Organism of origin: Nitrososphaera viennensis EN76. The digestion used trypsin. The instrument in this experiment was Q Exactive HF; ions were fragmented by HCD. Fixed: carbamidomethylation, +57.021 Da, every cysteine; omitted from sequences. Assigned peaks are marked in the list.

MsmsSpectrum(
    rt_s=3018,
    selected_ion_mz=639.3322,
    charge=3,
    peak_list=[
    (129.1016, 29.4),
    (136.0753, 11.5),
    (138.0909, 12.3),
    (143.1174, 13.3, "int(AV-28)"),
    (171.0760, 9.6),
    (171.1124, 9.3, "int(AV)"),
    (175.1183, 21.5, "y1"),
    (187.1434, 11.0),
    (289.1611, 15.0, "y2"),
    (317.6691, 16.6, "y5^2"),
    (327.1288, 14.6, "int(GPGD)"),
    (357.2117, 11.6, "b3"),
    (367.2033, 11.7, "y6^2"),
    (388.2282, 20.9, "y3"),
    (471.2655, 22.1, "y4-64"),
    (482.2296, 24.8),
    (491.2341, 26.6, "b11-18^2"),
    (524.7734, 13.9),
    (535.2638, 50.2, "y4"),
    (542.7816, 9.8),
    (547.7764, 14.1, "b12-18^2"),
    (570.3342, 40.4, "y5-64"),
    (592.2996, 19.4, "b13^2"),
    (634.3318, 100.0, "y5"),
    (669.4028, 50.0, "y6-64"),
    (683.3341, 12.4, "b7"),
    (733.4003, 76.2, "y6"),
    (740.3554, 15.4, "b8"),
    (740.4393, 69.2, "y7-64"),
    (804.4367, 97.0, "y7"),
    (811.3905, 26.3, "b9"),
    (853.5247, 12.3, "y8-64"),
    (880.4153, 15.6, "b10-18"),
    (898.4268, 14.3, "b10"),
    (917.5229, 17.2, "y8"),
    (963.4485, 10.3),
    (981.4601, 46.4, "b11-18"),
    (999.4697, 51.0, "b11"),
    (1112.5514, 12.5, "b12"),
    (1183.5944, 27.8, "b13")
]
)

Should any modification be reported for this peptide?
Yes, this peptide carries oxidation on M16.

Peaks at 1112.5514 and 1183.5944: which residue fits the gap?
Difference 71.0430, in line with alanine (A) (residue mass 71.0371).

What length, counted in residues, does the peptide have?
19 residues.

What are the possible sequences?
KEVGPGDGASTLAVVM[+15.9949]VNR
Assignment confidence: firm, 99%